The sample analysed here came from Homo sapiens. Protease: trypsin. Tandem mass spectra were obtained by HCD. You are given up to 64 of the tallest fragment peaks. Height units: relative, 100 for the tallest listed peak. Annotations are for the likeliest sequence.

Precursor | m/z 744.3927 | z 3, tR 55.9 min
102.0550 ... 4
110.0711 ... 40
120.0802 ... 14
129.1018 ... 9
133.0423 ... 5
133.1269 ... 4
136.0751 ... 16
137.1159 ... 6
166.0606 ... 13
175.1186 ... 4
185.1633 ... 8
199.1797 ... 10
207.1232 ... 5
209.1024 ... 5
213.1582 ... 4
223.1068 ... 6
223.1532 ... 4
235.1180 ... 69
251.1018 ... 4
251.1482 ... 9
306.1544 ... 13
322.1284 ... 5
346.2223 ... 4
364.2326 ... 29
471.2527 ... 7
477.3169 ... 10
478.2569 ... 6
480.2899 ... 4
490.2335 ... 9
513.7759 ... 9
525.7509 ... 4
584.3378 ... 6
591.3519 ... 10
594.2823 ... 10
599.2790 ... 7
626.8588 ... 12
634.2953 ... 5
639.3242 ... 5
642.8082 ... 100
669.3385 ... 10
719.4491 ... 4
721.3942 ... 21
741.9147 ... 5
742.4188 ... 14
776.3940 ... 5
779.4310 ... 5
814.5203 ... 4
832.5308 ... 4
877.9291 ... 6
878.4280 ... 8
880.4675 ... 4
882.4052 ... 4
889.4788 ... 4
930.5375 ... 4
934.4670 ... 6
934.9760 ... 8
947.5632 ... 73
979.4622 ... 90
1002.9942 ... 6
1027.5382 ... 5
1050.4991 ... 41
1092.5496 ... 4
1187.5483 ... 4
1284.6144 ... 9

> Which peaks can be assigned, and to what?
175.1186 y1; 639.3242 y5; 882.4052 y7; 979.4622 y8; 490.2335 y8++; 1050.4991 y9; 525.7509 y9++; 1187.5483 y10; 594.2823 y10++; 1284.6144 y11; 642.8082 y11++; 877.9291 y15++; 934.4670 y16++; 1002.9942 y17++; 364.2326 b3; 477.3169 b4; 591.3519 b5; 719.4491 b6; 832.5308 b7; 947.5632 b8; 626.8588 b11++; 634.2953 y11-NH3++; 346.2223 b3-H2O; 814.5203 b7-H2O; 930.5375 b8-NH3; 199.1797 a2; 207.1232 int(PH-CO); 209.1024 int(HA); 223.1532 int(IH-CO); 235.1180 int(PH); 251.1482 int(IH); 306.1544 int(PHA); 471.2527 int(NKID); 102.0550 Imm-E; 110.0711 Imm-H; 136.0751 Imm-Y; 878.4280 y15++ isotope; 934.9760 y16++ isotope

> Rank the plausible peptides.
LIHLNKIDPHAPNEMLYGR (99%)

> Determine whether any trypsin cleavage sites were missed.
The count is 1, after K6.

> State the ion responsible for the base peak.
The ion y11++ gives the peak at m/z 642.8082; it corresponds to the last 11 residues (PHAPNEMLYGR), charge 2+.

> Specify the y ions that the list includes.
y1, y5, y7, y8, y9, y10, y11, y15, y16 and y17.